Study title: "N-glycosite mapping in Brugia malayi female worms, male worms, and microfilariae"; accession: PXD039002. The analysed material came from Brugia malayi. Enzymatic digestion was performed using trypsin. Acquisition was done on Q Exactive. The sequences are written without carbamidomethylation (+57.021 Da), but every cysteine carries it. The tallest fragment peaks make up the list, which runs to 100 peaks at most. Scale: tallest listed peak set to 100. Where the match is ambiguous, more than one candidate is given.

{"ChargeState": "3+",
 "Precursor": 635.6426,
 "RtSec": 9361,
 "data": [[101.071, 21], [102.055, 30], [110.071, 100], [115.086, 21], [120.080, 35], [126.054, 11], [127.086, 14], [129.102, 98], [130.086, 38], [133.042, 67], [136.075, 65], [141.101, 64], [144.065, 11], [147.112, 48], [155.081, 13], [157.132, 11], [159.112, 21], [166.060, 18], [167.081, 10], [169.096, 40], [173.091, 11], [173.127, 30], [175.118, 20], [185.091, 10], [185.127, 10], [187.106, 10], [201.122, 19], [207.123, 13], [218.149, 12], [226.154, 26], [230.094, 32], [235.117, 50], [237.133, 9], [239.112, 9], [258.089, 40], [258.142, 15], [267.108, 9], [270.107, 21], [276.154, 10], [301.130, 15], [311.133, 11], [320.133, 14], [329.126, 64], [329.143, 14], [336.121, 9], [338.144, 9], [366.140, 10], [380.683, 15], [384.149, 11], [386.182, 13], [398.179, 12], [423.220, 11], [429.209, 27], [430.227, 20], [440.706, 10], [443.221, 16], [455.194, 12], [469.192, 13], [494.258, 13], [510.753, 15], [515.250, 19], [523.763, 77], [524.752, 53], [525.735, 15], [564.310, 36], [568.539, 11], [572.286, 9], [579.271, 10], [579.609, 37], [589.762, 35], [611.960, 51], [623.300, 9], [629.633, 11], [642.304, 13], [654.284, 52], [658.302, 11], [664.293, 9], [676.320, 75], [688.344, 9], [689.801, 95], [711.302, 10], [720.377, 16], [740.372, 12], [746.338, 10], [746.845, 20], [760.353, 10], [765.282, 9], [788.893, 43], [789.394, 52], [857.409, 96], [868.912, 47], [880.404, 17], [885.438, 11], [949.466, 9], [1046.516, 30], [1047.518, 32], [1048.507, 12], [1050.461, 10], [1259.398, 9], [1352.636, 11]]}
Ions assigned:
147.112	y1
276.154	y2
423.220	y3
494.258	y4
623.300	y5
760.353	y6
380.683	y6++
857.409	y7
429.209	y7++
579.271	y9++
676.320	y11++
740.372	y12++
788.893	y13++
868.912	y14++
579.609	y14+++
611.960	y15+++
169.096	b2
329.126	b3
885.438	b8
443.221	b8++
1048.507	b9
524.752	b9++
129.102	y1-H2O
130.086	y1-NH3
258.142	y2-H2O
141.101	a2
301.130	a3
629.633	precursor-H2O+++
320.133	int HEA-H2O
338.144	int HEA
386.182	int CPK
398.179	int PHY
711.302	int PHEAFE
720.377	int PKPPHY
102.055	immonium E
110.071	immonium H
120.080	immonium F
133.042	immonium C(cam)
136.075	immonium Y
789.394	y13++ iso1
What it could be: {"APCPKPPHYPHEAFEK": "almost certain, 99%"}
Molecular formula: C88H125N23O23S | Precursor mass error: +1.1 ppm | Explained intensity: 54% | Cleavages seen: 14 of 15 | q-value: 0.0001 | Source protein: Uncharacterized protein (Bm137, A0A4E9FE40) | Observed mass: 1903.906 Da
Further peaks fit a co-eluting peptide: SVEM(+15.99)HHEALQEALPGDNVGFNVK, 4+, precursor 635.06. Ions: b2 187.106, y5 564.310, y9 949.466, y10 1046.516, b9 1050.461